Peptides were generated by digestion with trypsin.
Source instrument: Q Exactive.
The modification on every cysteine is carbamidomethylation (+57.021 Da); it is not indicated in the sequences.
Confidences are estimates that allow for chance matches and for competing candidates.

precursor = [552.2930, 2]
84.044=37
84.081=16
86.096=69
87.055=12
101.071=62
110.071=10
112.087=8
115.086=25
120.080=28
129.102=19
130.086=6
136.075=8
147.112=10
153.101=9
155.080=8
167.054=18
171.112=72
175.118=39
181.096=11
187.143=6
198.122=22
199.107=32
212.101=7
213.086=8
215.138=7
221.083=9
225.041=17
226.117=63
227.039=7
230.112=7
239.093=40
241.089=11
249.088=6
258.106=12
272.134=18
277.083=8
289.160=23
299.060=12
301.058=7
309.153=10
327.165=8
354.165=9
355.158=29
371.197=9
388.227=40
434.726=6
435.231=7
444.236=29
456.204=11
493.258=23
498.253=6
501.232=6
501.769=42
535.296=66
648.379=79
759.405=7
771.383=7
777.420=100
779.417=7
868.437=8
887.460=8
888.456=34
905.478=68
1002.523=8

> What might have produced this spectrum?
TPQELFVNR
Chance of being right: 99%

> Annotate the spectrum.
m/z 175.118: y1
m/z 289.160: y2
m/z 388.227: y3
m/z 535.296: y4
m/z 648.379: y5
m/z 777.420: y6
m/z 905.478: y7
m/z 1002.523: y8
m/z 501.769: y8^2
m/z 199.107: b2
m/z 327.165: b3
m/z 456.204: b4
m/z 272.134: y2-NH3
m/z 371.197: y3-NH3
m/z 759.405: y6-H2O
m/z 887.460: y7-H2O
m/z 888.456: y7-NH3
m/z 444.236: y7-H2O^2
m/z 493.258: y8-NH3^2
m/z 181.096: b2-H2O
m/z 309.153: b3-H2O
m/z 171.112: a2
m/z 198.122: int(PQ-CO)
m/z 226.117: int(PQ)
m/z 230.112: int(QE-CO)
m/z 258.106: int(QE)
m/z 355.158: int(PQE)
m/z 84.044: imm(E-H2O)
m/z 86.096: imm(L/I)
m/z 87.055: imm(N)
m/z 101.071: imm(Q)
m/z 112.087: imm(R-NH3)
m/z 120.080: imm(F)

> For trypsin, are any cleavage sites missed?
Missed sites: 0.

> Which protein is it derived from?
DNA mismatch repair protein MutL (mutL, A0A0K2GGW3), residues 253 to 261.